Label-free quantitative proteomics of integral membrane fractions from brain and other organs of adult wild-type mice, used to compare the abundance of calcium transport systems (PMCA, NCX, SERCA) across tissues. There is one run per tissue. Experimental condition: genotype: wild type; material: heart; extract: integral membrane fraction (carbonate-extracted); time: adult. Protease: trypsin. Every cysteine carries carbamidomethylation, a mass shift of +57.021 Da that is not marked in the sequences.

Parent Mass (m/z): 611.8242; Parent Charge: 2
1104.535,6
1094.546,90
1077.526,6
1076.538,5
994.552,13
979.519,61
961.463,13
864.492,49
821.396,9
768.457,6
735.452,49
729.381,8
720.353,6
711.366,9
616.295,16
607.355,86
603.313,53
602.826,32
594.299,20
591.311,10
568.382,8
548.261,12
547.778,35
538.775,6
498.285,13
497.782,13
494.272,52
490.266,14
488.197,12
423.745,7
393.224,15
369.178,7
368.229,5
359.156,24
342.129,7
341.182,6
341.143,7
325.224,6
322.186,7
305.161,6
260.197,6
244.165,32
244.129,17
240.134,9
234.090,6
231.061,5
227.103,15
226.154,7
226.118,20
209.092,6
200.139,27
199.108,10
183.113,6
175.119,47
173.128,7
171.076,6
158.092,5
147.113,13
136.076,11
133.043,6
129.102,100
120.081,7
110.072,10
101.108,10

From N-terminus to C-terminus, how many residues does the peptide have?
Peptide length = 10 residues.

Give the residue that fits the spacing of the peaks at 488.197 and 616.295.
Observed 128.098, residue mass 128.095, matched to lysine (K).

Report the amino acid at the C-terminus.
It is arginine (R).

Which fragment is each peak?
a(1) (101.108) | imm. F (120.081) | y(1)-17 (158.092) | y(1) (175.119) | b(2)-18 (226.118) | b(2)-17 (227.103) | internal-DD (231.061) | b(2) (244.129) | y(2)-17 (305.161) | y(2) (322.186) | b(3)-18 (341.143) | b(3)-17 (342.129) | b(3) (359.156) | y(6)^2 (368.229) | y(3) (393.224) | y(7)-18^2 (423.745) | b(4) (488.197) | y(8)^2 (490.266) | y(4) (494.272) | y(9)-18^2 (538.775) | y(9)^2 (547.778) | prec-17^2 (603.313) | y(5) (607.355) | b(5) (616.295) | b(6)-18 (711.366) | b(6) (729.381) | y(6) (735.452) | y(7) (864.492) | y(8) (979.519) | y(9)-18 (1076.538) | y(9)-17 (1077.526) | y(9) (1094.546)

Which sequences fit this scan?
  KDDEKLTAFR, probability 99%

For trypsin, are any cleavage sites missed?
The chain stayed uncut after K1 and K5, which makes 2.

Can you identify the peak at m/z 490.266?
m/z 490.266 is identified as y(8)^2, representing the last 8 residues (DEKLTAFR), charge 2+.

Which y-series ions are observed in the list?
y1, y2, y3, y4, y5, y6, y7, y8 and y9.